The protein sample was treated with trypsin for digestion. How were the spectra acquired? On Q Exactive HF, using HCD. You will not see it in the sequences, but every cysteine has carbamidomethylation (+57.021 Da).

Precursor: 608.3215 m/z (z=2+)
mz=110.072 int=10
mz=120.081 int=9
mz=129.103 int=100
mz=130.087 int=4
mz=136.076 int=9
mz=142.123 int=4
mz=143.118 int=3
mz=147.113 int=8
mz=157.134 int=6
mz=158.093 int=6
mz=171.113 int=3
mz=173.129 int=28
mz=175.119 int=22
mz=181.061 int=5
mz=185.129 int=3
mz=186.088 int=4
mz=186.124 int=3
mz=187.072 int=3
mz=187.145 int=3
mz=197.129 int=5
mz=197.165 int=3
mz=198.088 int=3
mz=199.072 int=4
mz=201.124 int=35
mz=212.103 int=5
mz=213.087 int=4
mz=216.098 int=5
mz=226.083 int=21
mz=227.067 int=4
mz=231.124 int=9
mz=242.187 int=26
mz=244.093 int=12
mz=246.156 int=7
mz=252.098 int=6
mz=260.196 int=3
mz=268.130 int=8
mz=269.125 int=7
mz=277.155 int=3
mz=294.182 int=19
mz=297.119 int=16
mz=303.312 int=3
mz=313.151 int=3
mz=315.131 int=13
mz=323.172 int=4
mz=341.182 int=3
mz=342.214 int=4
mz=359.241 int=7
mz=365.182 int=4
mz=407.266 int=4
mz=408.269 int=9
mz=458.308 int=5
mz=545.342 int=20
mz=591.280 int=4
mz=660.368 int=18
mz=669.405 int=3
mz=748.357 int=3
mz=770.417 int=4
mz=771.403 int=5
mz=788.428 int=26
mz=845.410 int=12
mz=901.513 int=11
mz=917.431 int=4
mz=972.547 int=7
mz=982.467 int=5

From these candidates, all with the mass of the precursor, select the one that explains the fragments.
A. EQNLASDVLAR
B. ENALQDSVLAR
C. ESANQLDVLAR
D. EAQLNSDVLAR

The answer is ENALQDSVLAR, option B.

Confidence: firm
Fragment ions:
175.119	y1 +R
246.156	y2 +A
359.241	y3 +L
458.308	y4 +V
545.342	y5 +S
660.368	y6 +D
788.428	y7 +Q
901.513	y8 +L
972.547	y9 +A
244.093	b2 +EN
315.131	b3 +A
158.093	y1-NH3
342.214	y3-NH3
770.417	y7-H2O
771.403	y7-NH3
226.083	b2-H2O
227.067	b2-NH3
297.119	b3-H2O
216.098	a2